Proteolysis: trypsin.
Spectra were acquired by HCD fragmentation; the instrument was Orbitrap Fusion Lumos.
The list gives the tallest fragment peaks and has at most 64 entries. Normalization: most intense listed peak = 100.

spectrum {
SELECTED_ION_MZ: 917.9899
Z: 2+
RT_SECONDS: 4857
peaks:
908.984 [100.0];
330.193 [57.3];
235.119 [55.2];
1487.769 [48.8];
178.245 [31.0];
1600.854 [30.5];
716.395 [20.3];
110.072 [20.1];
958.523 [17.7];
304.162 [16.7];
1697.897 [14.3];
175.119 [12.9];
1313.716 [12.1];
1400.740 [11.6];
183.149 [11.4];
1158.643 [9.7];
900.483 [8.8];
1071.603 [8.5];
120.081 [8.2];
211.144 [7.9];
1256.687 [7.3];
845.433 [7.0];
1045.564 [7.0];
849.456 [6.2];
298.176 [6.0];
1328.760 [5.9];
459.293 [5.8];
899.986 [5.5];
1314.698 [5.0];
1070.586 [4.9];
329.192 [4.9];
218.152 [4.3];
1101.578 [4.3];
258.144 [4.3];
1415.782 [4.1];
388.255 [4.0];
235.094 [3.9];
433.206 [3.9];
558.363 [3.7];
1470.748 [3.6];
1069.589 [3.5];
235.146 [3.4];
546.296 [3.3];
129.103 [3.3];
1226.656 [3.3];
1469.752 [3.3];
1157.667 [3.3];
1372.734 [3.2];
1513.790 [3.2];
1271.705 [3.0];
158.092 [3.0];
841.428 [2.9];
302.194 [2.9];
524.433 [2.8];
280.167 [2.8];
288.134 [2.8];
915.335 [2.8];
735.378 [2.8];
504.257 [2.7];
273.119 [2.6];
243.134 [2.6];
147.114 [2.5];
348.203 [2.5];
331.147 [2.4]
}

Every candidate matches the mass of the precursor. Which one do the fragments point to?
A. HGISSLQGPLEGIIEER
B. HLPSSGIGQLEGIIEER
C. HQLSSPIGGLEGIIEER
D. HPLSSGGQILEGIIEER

Choice D, HPLSSGGQILEGIIEER. The matched b and y ions number 9 for A, 14 for B, 9 for C and 17 for D.

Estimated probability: 99%
Ions assigned:
y(1)+ 175.12
y(2)+ 304.16
y(3)+ 433.21
y(4)+ 546.30
y(6)+ 716.40
y(7)+ 845.43
y(8)+ 958.52
y(9)+ 1071.60
y(11)+ 1256.69
y(12)+ 1313.72
y(13)+ 1400.74
y(14)+ 1487.77
y(15)+ 1600.85
y(16)+ 1697.90
y(16)++ 849.46
b(2)+ 235.12
b(3)+ 348.20
y(1)-NH3+ 158.09
y(14)-H2O+ 1469.75
y(14)-NH3+ 1470.75
y(14)-H2O++ 735.38
b(3)-H2O+ 330.19
b(5)-H2O+ 504.26
b(11)-H2O+ 1101.58
b(15)-H2O+ 1513.79
prec-H2O++ 908.98
internal PL-CO 183.15
internal PL 211.14
internal LE 243.13
internal PLS-H2O 280.17
internal PLS 298.18
imm(H) 110.07